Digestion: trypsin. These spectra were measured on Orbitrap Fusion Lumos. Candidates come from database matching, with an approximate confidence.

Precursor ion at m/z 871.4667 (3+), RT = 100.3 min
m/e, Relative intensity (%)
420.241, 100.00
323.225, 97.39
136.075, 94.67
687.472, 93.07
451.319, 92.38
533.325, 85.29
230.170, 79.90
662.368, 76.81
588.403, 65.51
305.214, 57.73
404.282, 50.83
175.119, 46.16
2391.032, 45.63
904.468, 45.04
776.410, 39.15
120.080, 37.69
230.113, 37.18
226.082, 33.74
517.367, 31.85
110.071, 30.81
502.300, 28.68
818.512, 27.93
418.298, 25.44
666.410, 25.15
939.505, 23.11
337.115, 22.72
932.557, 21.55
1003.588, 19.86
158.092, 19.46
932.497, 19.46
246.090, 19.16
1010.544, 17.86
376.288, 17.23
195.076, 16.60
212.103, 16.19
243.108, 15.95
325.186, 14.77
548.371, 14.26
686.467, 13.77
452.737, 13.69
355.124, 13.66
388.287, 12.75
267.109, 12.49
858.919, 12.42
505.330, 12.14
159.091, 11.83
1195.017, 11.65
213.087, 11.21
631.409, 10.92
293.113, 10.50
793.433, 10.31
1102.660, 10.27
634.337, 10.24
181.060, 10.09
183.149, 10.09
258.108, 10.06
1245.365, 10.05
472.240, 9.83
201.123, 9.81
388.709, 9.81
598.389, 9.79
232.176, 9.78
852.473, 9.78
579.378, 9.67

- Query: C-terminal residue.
  The residue is lysine (K).

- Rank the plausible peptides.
  - [TMTpro]-VIAVMNAVEENQASGESQK[TMTpro], probability 0.99

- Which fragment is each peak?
  intact tag 305.214; a1 376.288; b1 404.282; y1 451.319; b2 517.367; y2 579.378; b3 588.403; y3 666.410; b4 687.472; b5 818.512; y5 852.473; b6 932.557; y6 939.505; b7 1003.588; y7 1010.544; b8 1102.660

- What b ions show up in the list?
  b1, b2, b3, b4, b5, b6, b7 and b8.

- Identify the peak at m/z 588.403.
  That peak, m/z 588.403, is b3: the first 3 residues (VIA), charge 1+.

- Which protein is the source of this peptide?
  DNA (cytosine-5)-methyltransferase 3A (Dnmt3a, O88508), residues 216 to 234.

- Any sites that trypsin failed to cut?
  Missed cleavages: none.